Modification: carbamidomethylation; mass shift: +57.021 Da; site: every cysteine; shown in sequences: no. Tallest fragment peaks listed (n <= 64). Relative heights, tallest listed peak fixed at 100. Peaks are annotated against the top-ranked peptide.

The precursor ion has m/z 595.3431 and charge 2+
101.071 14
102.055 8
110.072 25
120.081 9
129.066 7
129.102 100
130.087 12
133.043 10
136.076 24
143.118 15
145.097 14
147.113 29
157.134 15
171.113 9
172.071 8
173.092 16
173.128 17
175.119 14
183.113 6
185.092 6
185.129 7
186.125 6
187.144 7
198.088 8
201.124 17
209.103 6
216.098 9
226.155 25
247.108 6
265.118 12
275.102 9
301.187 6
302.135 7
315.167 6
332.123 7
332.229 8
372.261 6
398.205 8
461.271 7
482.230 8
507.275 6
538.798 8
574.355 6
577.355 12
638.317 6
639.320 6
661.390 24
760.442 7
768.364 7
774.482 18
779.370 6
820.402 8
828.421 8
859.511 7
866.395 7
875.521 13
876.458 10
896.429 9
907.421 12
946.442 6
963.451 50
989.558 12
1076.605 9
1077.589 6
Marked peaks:
147.11,y1 +K
332.23,y3 +GK
461.27,y4 +E
574.36,y5 +L
661.39,y6 +S
774.48,y7 +L
875.52,y8 +T
989.56,y9 +N
1076.61,y10 +S
538.80,y10++
201.12,b2 +LS
315.17,b3 +N
129.10,y1-H2O
130.09,y1-NH3
183.11,b2-H2O
398.21,b4-H2O
173.13,a2
102.06,immonium E
Candidates, best first:
1. LSNTLSLEGKK (99%)
Modified residues: none; Molecular formula: C51H92N14O18; Calculated monoisotopic mass: 1188.6714 Da; Error: +0.2 ppm; Bond coverage: 9 of 10; Source protein: Peroxisomal multifunctional enzyme type 2 (DPMN_113046, A0A9D4KHP8); Precursor neutral mass: 1188.672 Da; Specificity: one end was not made by the enzyme

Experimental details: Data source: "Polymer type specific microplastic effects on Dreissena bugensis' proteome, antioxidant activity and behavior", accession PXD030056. Derived from Dreissena rostriformis bugensis. Conditions of this sample: material: digestive gland. Peptides were generated by digestion with trypsin. Measurements were performed with Q Exactive HF-X as the instrument.